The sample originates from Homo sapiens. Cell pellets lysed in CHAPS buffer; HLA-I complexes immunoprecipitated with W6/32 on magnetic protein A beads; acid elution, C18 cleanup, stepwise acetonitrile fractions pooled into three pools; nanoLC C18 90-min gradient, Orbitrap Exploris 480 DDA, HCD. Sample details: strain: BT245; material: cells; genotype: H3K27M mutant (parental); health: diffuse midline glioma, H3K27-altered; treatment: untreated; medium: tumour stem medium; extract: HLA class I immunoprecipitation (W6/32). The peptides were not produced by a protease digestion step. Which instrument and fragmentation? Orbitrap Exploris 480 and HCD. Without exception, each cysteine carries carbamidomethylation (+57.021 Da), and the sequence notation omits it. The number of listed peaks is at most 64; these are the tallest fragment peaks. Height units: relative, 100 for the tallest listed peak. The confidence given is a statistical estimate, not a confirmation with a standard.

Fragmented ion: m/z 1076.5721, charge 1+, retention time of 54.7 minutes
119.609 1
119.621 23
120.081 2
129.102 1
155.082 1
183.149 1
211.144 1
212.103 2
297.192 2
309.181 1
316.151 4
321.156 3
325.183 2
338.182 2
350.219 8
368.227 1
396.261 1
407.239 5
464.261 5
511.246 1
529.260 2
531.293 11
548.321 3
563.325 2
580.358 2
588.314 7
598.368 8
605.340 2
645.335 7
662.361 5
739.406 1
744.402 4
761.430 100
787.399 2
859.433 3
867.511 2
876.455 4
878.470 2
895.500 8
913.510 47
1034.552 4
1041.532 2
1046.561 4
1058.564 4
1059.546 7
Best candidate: SLDVGGPLRY
Confidence: very strong, 99%
Could also be: nothing close
Calculated monoisotopic mass: 1075.5662 Da; Mass error: -1.3 ppm; Share of listed intensity explained: 55%; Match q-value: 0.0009
Annotation: y(2) = 338.182 | y(4) = 548.321 | y(5) = 605.340 | y(6) = 662.361 | y(7) = 761.430 | y(8) = 876.455 | b(3) = 316.151 | b(6) = 529.260 | b(8) = 739.406 | b(9) = 895.500 | y(5)-17 = 588.314 | y(6)-17 = 645.335 | y(7)-17 = 744.402 | y(8)-17 = 859.433 | b(6)-18 = 511.246 | b(9)-17 = 878.470 | precursor-18 = 1058.564 | precursor-17 = 1059.546 | internal-GP = 155.082 | internal-PL-28 = 183.149 | internal-PL = 211.144 | internal-GGP = 212.103